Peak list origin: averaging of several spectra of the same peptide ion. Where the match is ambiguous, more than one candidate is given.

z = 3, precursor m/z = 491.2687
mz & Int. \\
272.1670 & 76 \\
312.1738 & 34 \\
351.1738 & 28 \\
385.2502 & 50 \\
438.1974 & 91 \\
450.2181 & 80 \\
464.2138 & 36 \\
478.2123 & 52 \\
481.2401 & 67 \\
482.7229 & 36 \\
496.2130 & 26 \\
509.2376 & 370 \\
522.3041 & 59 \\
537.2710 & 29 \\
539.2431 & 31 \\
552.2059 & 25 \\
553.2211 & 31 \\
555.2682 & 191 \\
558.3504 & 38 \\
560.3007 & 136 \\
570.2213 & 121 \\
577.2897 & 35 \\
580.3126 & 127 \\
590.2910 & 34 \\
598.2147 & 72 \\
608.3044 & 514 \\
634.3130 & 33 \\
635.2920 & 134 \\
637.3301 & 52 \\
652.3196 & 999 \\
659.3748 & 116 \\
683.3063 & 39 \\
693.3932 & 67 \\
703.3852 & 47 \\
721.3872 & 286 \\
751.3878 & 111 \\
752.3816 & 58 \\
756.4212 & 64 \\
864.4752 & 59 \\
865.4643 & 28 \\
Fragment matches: 312.17 y2, 351.17 b4, 438.20 b5, 478.21 int. PGWH, 481.24 a6, 509.24 b6, 555.27 y4, 580.31 a7, 590.29 b7-H2O, 608.30 b7, 635.29 y5-NH3, 652.32 y5, 693.39 a8, 721.39 b8, 751.39 y6, 752.38 y6 isotope, 864.48 y7, 865.46 y7 isotope
Sequence: HAAASAVLVPGWHR (confident)
Modifications: none
Matched intensity: 73%
Bonds covered: 8 of 13
Stretches of unproven order: H1-A4, G11-W12, H13-R14

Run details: Sample organism: Zea mays. Fragmented using CID.